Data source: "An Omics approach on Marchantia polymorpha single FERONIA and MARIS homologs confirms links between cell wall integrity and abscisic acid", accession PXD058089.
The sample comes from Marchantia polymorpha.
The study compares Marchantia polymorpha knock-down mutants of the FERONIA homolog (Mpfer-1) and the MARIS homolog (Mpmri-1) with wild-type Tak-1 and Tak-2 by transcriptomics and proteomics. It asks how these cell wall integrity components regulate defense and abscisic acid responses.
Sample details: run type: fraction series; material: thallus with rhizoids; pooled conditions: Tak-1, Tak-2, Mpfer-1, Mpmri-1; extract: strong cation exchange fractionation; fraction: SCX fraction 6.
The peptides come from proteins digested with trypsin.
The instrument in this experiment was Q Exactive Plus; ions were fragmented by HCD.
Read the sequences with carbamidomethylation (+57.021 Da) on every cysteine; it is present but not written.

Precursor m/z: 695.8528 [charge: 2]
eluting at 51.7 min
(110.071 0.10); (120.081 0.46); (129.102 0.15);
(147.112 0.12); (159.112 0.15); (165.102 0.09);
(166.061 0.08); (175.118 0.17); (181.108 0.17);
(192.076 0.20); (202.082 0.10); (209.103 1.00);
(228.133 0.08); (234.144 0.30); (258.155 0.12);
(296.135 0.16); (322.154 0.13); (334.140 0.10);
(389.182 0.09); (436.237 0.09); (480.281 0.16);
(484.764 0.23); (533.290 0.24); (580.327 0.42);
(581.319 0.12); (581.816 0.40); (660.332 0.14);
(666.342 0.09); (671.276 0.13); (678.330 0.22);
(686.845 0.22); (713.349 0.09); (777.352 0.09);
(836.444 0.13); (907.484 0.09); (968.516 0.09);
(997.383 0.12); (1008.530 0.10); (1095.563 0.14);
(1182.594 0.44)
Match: AHSSTAGIADFVSK
Confidence: firm, 99%
Modified residues: none
Molecular formula: C60H95N17O21
Calculated mass: 1389.6888 Da
Intensity explained: 54%
Backbone bonds with an ion: 10 of 13
Organism: Marchantia polymorpha
Order taken from the database: G7-I8, A9-D10, F11-V12
Identified fragments: 110.07 immonium H, 120.08 immonium F, 129.10 y1-H2O, 147.11 y1, 181.11 a2, 209.10 b2, 234.14 y2, 296.14 b3, 334.14 int(ADF), 480.28 y4, 660.33 y13++, 666.34 y6, 686.85 parent-H2O++, 836.44 y8, 907.48 y9, 1008.53 y10, 1095.56 y11, 1182.59 y12